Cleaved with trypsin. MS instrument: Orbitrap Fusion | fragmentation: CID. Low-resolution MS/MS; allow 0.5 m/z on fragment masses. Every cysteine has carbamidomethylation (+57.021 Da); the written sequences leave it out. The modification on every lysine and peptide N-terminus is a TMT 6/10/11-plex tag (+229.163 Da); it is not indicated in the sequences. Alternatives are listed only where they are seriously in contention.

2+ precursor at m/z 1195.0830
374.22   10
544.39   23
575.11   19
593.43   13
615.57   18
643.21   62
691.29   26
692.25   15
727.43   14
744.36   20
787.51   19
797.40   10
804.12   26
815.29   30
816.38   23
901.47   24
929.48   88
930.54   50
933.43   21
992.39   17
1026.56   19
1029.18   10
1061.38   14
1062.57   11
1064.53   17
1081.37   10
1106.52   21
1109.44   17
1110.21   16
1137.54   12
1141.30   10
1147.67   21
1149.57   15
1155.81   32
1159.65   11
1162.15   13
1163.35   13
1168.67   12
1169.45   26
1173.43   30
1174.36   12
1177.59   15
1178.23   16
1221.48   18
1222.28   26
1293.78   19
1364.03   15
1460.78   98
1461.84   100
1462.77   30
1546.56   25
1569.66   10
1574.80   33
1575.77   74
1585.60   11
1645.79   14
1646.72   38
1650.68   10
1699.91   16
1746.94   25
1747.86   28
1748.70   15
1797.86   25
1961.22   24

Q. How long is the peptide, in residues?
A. 19 amino acid residues.

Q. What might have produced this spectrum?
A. AENVTANPAACEQLVWACR [99%]

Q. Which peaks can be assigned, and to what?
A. 691.29 = y5 | 1061.38 = y8 +EQL | 1221.48 = y9 +C | 1460.78 = y12 +PAA | 1574.80 = y13 +N | 1645.79 = y14 +A | 1746.94 = y15 +T | 544.39 = b3 +AEN | 643.21 = b4 +V | 744.36 = b5 +T | 815.29 = b6 +A | 929.48 = b7 +N | 1026.56 = b8 +P | 1168.67 = b10 +AA | 1585.60 = b13 +CEQ | 1797.86 = b15 +LV | 727.43 = b5-17 | 797.40 = b6-18 | 901.47 = a7 | 787.51 = a6 or y6-17 | 692.25 = y5 iso1 | 930.54 = b7 iso1 | 1062.57 = y8 iso1 | 1461.84 = y12 iso1 | 1747.86 = y15 iso1

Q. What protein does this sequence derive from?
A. Importin subunit alpha (PAPYR_3162, A0ABQ8UMY3), residues 428 to 446.

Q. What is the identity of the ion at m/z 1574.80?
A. m/z 1574.80 is labelled y13, which refers to the last 13 residues (NPAACEQLVWACR), charge 1+.

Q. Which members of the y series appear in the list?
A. y5, y8, y9, y12, y13, y14 and y15.

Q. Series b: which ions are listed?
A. b3, b4, b5, b6, b7, b8, b10, b13 and b15.